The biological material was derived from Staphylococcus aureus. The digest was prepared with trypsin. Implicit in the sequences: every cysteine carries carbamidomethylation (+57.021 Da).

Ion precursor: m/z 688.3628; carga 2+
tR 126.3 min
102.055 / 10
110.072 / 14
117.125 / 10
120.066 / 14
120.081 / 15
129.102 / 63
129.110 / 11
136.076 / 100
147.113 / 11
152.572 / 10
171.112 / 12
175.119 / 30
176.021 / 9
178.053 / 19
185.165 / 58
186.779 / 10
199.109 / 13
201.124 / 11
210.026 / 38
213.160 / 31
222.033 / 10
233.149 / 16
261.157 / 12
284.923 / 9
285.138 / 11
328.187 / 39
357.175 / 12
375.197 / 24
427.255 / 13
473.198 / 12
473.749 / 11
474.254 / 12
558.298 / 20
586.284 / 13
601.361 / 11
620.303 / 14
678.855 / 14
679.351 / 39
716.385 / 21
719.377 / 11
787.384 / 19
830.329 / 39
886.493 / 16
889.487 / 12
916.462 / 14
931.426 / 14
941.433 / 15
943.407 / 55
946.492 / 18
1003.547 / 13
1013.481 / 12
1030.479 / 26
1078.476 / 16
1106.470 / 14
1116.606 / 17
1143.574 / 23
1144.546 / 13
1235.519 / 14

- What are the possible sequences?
  * IVDVMTQENLIT: 0.99

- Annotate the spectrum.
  [(185.165, "a2"), (328.187, "b3"), (679.351, "precursor-H2O²⁺"), (213.160, "b2"), (1030.479, "b9"), (1143.574, "b10"), (558.298, "b5"), (233.149, "y2"), (120.066, "y1"), (427.255, "b4"), (357.175, "internal ENL"), (473.198, "internal TQEN"), (102.055, "y1-H2O")]

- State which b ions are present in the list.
  b2, b3, b4, b5, b9 and b10.

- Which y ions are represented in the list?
  y1 and y2.

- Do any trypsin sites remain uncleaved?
  Missed cleavages: none.